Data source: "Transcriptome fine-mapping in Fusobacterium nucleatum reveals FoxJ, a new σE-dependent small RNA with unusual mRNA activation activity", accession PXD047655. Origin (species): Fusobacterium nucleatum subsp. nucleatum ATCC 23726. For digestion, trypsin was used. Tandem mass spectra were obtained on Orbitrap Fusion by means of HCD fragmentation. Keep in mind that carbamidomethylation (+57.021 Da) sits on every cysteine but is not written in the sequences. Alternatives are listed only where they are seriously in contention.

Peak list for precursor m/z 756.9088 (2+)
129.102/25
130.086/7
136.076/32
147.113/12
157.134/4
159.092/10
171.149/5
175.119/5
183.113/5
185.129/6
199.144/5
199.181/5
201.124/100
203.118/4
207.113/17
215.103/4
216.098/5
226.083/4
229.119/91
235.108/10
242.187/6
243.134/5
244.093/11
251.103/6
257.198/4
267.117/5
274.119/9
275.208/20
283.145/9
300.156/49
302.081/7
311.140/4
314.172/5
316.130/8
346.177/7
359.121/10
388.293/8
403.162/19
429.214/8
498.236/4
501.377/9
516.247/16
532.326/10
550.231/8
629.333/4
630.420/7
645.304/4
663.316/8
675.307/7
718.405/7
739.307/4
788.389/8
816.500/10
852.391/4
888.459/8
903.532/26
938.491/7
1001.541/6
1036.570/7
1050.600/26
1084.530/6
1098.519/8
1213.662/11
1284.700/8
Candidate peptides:
1) DLAYFSWELIKK (99%)
Error: +0.4 ppm
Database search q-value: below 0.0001
Measured neutral mass: 1511.803 Da
Stretches of unproven order: D1-L2
Fragment annotation:
129.102/25 <y1-H2O>
130.086/7 <y1-NH3>
136.076/32 <imm. Y>
147.113/12 <y1>
157.134/4 <int(LA-CO)>
159.092/10 <imm. W>
171.149/5 <unknown>
175.119/5 <unknown>
183.113/5 <unknown>
185.129/6 <int(LA)>
199.144/5 <unknown>
199.181/5 <unknown>
201.124/100 <a2>
203.118/4 <unknown>
207.113/17 <int(AY-CO)>
215.103/4 <unknown>
216.098/5 <unknown>
226.083/4 <unknown>
229.119/91 <b2>
235.108/10 <int(AY)>
242.187/6 <int(IK)>
243.134/5 <int(EL)>
244.093/11 <unknown>
251.103/6 <unknown>
257.198/4 <y2-H2O>
267.117/5 <unknown>
274.119/9 <int(SW)>
275.208/20 <y2>
283.145/9 <int(YF-CO)>
300.156/49 <b3>
302.081/7 <unknown>
311.140/4 <int(YF)>
314.172/5 <unknown>
316.130/8 <int(WE)>
346.177/7 <unknown>
359.121/10 <unknown>
388.293/8 <y3>
403.162/19 <int(SWE)>
429.214/8 <int(WEL)>
498.236/4 <unknown>
501.377/9 <y4>
516.247/16 <int(SWEL)>
532.326/10 <unknown>
550.231/8 <int(FSWE)>
629.333/4 <unknown>
630.420/7 <y5>
645.304/4 <unknown>
663.316/8 <unknown>
675.307/7 <unknown>
718.405/7 <unknown>
739.307/4 <unknown>
788.389/8 <unknown>
816.500/10 <y6>
852.391/4 <unknown>
888.459/8 <unknown>
903.532/26 <y7>
938.491/7 <unknown>
1001.541/6 <unknown>
1036.570/7 <unknown>
1050.600/26 <y8>
1084.530/6 <unknown>
1098.519/8 <unknown>
1213.662/11 <y9>
1284.700/8 <y10>